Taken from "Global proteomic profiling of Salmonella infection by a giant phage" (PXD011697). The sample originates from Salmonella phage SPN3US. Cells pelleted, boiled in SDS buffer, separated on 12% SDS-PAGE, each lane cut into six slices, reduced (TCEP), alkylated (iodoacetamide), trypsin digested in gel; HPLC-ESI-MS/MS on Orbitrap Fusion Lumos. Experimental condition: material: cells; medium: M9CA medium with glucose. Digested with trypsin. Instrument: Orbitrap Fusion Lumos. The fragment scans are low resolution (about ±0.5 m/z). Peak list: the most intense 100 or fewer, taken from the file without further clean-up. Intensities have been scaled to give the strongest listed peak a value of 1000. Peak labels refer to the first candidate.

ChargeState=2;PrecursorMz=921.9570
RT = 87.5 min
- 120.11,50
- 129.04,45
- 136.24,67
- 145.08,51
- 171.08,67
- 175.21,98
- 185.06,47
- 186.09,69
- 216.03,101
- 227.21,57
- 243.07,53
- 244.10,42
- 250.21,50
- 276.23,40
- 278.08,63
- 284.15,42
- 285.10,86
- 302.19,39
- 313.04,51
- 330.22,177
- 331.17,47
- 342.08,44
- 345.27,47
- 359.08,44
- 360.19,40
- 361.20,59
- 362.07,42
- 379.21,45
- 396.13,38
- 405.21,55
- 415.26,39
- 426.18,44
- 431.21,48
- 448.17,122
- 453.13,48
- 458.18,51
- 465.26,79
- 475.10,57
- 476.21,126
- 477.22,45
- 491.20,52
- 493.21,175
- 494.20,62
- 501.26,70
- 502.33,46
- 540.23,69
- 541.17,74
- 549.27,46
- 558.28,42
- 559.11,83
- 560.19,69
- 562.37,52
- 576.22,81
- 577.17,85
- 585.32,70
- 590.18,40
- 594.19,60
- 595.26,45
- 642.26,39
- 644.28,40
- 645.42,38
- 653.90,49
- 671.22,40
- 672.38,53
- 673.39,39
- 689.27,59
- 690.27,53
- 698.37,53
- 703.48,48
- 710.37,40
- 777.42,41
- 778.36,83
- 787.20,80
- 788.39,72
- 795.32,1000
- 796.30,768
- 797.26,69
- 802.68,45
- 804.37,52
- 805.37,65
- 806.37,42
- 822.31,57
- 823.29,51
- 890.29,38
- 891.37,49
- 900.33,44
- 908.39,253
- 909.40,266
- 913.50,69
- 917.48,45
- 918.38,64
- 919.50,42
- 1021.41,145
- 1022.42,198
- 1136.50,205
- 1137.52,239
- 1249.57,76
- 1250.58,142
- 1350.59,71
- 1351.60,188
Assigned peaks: 175.21: y1, 453.13: y3, 540.23: y4, 698.37: y6, 795.32: y7, 908.39: y8, 1021.41: y9, 1136.50: y10, 1249.57: y11, 1350.59: y12, 145.08: b2, 216.03: b3, 330.22: b4, 493.21: b5, 594.19: b6, 822.31: b8, 778.36: y7-NH3, 890.29: y8-H2O, 891.37: y8-NH3, 313.04: b4-NH3, 475.10: b5-H2O, 476.21: b5-NH3, 576.22: b6-H2O, 577.17: b6-NH3, 689.27: b7-H2O, 804.37: b8-H2O, 918.38: b9-NH3, 120.11: immonium F, 477.22: b5-NH3 M+1, 494.20: b5 M+1, 919.50: b9-NH3 M+1
Top hit: SGANYTLDLLPGTSFMR, probability 99%
Elemental formula: C81H127N21O26S | Calculated mass: 1841.8982 Da | Error: +0.7 ppm | Share of listed intensity explained: 41% | Bonds covered: 13 of 16 | Protein match: UvsX protein (SPN3US_0216, G5DEV9) | Observed mass: 1841.899 Da